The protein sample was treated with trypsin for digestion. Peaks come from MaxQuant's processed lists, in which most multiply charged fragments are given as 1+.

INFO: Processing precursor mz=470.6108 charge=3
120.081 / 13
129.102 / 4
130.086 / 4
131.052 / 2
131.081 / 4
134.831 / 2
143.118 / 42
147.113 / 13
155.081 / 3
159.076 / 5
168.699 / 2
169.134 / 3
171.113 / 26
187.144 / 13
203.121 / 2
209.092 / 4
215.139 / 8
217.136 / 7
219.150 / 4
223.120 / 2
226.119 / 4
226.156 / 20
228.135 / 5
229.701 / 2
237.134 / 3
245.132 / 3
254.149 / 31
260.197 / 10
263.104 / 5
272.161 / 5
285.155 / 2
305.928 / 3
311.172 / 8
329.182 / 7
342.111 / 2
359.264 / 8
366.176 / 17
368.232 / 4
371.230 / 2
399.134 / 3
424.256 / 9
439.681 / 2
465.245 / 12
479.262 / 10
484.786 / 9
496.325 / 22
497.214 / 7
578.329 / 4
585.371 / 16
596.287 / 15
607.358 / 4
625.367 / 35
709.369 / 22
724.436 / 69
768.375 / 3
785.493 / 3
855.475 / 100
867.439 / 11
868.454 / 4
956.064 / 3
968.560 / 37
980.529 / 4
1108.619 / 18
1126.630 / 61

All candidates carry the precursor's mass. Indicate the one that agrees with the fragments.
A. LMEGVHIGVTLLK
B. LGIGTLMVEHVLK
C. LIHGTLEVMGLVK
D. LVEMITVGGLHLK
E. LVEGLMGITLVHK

Choice B, LGIGTLMVEHVLK. Compare the matched b and y ions: 4 for A, 11 for B, 2 for C, 2 for D and 2 for E.

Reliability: high, 99%
Fragment annotation:
147.113: y1
260.197: y2
359.264: y3
496.325: y4
625.367: y5
724.436: y6
855.475: y7
968.560: y8
484.786: y8 2+
1126.630: y10
171.113: b2
129.102: y1-H2O
130.086: y1-NH3
607.358: y5-H2O
1108.619: y10-H2O
424.256: b5-H2O
143.118: a2
131.081: int(GT-CO)
159.076: int(GT)
187.144: int(TL-CO)
215.139: int(TL)
217.136: int(LM-CO)
228.135: int(GIG)
237.134: int(HV)
245.132: int(LM)
254.149: int(IGT-H2O)
272.161: int(IGT)
329.182: int(GIGT)
366.176: int(VEH)
465.245: int(VEHV)
479.262: int(EHVL)